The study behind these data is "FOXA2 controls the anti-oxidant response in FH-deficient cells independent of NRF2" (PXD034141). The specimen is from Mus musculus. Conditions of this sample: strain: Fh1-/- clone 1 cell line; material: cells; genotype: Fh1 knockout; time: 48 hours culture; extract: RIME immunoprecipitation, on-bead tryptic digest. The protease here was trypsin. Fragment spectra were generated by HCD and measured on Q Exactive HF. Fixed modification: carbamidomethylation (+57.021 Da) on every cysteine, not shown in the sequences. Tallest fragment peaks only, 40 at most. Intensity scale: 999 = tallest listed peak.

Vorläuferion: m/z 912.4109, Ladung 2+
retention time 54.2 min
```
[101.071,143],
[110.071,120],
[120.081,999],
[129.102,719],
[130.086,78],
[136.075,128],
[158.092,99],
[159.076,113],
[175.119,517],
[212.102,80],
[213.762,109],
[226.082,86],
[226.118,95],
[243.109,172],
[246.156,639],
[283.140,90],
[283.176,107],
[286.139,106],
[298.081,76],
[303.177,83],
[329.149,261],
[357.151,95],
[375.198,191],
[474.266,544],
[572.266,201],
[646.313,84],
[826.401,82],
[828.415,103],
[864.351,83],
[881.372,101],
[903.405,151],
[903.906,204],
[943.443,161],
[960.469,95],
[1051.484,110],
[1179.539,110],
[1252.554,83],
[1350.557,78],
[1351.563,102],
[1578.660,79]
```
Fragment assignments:
y1 +R	175.119
y2 +A	246.156
y3 +E	375.198
y4 +V	474.266
y6 +GD	646.313
y9 +NSL	960.469
b2 +NQ	243.109
b3 +N	357.151
b7	864.351
b12	1350.557
b14 +VE	1578.660
y1-NH3	158.092
y5-NH3	572.266
y8-H2O	828.415
y9-NH3	943.443
b2-NH3	226.082
parent-H2O^2	903.405
parent-NH3^2	903.906
internal LGD	286.139
imm Q	101.071
b12 M+1	1351.563
Call: NQNINLENSLGDVEAR and a calcium ion in place of two protons (+37.947 Da), position not fixed by the fragments
Conf.: fairly confident
Lower-ranked matches: none found
Protein: Keratin, type I cytoskeletal 18 (Krt18, P05784)